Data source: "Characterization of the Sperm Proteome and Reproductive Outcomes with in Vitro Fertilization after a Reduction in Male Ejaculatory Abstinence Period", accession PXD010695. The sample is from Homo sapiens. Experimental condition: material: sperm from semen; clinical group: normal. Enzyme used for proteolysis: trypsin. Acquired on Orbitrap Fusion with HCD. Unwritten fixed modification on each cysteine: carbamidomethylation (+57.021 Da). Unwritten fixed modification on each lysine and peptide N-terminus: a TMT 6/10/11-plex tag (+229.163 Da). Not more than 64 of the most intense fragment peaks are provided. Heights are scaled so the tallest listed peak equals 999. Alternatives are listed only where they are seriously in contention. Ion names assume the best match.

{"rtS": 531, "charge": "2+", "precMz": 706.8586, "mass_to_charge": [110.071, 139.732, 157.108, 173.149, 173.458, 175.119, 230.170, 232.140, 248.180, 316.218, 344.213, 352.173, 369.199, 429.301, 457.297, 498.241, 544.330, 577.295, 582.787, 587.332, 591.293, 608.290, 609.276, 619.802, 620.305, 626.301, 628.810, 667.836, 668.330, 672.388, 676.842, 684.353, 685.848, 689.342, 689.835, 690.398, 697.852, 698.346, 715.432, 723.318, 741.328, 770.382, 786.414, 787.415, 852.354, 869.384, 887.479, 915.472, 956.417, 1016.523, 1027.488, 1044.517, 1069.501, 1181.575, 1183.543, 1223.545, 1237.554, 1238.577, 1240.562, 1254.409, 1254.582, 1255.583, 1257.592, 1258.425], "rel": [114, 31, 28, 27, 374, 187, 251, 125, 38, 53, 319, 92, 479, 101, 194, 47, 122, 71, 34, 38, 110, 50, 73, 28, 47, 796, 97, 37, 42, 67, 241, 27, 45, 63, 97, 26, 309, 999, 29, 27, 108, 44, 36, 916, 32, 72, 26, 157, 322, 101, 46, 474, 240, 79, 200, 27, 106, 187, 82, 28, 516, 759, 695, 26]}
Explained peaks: 175.119 (y1 +R); 232.140 (y2 +G); 369.199 (y3 +H); 498.241 (y4 +E); 626.301 (y5 +Q); 741.328 (y6 +D); 869.384 (y7 +Q); 956.417 (y8 +S); 1069.501 (y9 +L); 344.213 (b1 +N); 457.297 (b2 +L); 544.330 (b3 +S); 672.388 (b4 +Q); 787.415 (b5 +D); 915.472 (b6 +Q); 1044.517 (b7 +E); 1181.575 (b8 +H); 591.293 (b8++); 619.802 (b9++ +G); 157.108 (y1-H2O); 352.173 (y3-NH3); 608.290 (y5-H2O); 609.276 (y5-NH3); 723.318 (y6-H2O); 852.354 (y7-NH3); 770.382 (b5-NH3); 1027.488 (b7-NH3); 316.218 (a1); 429.301 (a2); 887.479 (a6); 1016.523 (a7); 697.852 (p-H2O++); 698.346 (p-NH3++); 110.071 (immonium H); 230.170 (cleaved tag)
Best candidate: NLSQDQEHGR
Confidence in the match: confident
Chemical formula: C54[13C]4H94N19[15N]O21 | Calculated monoisotopic mass: 1411.7007 Da | Precursor error: +1.4 ppm | Bond coverage: 9 of 9 | Stretches of unproven order: none